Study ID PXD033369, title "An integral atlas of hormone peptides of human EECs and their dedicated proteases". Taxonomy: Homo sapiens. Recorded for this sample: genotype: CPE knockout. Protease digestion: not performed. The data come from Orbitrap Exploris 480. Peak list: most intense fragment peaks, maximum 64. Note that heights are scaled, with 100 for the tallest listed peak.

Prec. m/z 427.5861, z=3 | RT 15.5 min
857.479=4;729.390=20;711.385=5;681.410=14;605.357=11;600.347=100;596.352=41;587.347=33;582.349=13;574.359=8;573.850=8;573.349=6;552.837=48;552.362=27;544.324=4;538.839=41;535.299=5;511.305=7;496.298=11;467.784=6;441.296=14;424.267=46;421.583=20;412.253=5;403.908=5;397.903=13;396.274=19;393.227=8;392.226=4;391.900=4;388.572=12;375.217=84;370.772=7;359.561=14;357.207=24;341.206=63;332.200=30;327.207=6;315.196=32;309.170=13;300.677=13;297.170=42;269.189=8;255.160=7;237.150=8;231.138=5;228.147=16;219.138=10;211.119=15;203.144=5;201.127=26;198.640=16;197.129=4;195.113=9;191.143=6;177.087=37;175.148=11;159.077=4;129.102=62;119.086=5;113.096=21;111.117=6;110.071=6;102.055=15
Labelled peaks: 177.087 (y_2); 600.347 (y_6); 300.677 (y_6²⁺); 729.390 (y_7); 857.479 (y_8); 605.357 (y_11²⁺); 403.908 (y_11³⁺); 228.147 (b_2); 424.267 (b_4); 552.362 (b_5); 681.410 (b_6); 341.206 (b_6²⁺); 467.784 (b_8²⁺); 496.298 (b_9²⁺); 552.837 (b_10²⁺); 596.352 (b_11²⁺); 159.077 (y_2-H2O); 711.385 (y_7-H2O); 211.119 (b_2-NH3); 332.200 (b_6-H2O²⁺); 544.324 (b_10-NH3²⁺); 587.347 (b_11-H2O²⁺); 396.274 (a_4); 421.583 (prec-H2O³⁺); 197.129 (PV internal); 102.055 (imm(E))
Peptide matches:
#1 ARPVKEPRGLSA: confident, 99%
Molecular formula: C55H97N19O16; Calculated monoisotopic mass: 1279.7361 Da; Error: +0.3 ppm; Bond coverage: 9 of 11; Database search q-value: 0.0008; From protein: ProSAAS (PCSK1N, Q9UHG2); Location: 34-45; Taxon: Homo sapiens; Observed mass: 1279.736 Da